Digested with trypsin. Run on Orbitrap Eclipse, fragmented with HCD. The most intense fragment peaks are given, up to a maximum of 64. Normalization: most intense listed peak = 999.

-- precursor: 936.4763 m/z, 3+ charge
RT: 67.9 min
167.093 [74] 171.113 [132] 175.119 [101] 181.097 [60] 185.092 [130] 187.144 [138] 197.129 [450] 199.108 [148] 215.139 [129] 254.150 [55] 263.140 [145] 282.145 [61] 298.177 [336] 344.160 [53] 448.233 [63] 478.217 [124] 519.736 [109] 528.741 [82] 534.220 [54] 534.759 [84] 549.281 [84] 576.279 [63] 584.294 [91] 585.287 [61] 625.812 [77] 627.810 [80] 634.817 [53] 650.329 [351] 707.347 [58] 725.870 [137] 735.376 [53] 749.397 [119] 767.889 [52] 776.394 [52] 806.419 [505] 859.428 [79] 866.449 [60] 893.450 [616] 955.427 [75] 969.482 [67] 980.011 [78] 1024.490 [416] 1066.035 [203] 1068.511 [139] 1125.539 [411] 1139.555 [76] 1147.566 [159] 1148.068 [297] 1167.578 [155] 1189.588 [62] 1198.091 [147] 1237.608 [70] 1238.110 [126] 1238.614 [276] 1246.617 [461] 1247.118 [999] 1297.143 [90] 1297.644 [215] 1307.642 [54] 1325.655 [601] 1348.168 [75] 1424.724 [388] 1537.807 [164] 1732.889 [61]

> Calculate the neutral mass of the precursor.
Neutral mass: 2806.407 Da; formula: (m/z − 1.00728) × 3.

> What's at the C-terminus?
Arginine, i.e. R.

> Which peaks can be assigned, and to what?
y1 175.119, y3 448.233, y4 549.281, y5 650.329, y6 749.397, y7 806.419, y8 893.450, y9 1024.490, y10 1125.539, y11 1238.614, y12 1325.655, y13 1424.724, y14 1537.807, y15^2 866.449, y17^2 980.011, y19^2 1066.035, y20^2 1147.566, y21^2 1198.091, y22^2 1246.617, y23^2 1297.143, b2 215.139, y12-18 1307.642, y21-17^2 1189.588, y22-18^2 1237.608, y22-17^2 1238.110, b2-18 197.129, b3-18 298.177, b14-18^2 776.394, a2 187.144, internal-TP-28 171.113, internal-TP-18 181.097, internal-TP 199.108, internal-PTYGD 534.220, y20^2 13C 1148.068, y22^2 13C 1247.118, y23^2 13C 1297.644

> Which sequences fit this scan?
LTTPTYGDLNH[Carbamidomethyl]LVSLTMSGVTTC[Carbamidomethyl]LR
How sure: good, 90%

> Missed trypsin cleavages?
Zero.

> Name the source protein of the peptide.
Tubulin beta-1 chain (betaTub56D, Q24560), residues 217 to 241; the same sequence is also encoded elsewhere (other genes: 2).